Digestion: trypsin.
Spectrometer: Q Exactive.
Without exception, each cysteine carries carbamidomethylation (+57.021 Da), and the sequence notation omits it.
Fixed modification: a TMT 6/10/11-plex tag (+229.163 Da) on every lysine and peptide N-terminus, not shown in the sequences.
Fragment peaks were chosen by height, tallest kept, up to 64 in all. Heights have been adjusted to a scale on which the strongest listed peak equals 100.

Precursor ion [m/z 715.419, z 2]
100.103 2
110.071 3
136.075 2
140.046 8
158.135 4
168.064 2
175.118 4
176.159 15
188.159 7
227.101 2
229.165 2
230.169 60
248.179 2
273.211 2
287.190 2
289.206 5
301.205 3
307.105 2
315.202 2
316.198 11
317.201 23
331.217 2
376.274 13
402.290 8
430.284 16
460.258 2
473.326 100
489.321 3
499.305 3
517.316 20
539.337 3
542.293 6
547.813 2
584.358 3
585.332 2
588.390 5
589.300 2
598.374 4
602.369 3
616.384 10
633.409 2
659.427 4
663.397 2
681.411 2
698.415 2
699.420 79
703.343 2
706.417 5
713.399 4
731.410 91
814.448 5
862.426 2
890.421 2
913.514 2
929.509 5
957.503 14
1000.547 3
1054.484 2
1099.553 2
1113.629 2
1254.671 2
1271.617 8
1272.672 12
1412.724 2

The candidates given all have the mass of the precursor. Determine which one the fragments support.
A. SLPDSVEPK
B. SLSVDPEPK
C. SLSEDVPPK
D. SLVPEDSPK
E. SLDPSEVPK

Candidate B, SLSVDPEPK. Totals of matched b and y ions: 8 for A, 14 for B, 9 for C, 7 for D and 7 for E.

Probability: 0.99
Matched peaks:
int. PE	227.101
intact tag	230.169
a1	289.206
b1	317.201
y1	376.274
a2	402.290
b2	430.284
y2	473.326
a3	489.321
b3-H2O	499.305
b3	517.316
y3-H2O	584.358
a4	588.390
b4-H2O	598.374
y3	602.369
b4	616.384
y4-H2O	681.411
y4	699.420
b5-H2O	713.399
b5	731.410
y5	814.448
y6	913.514
a7	929.509
b7	957.503
y7	1000.547
y8	1113.629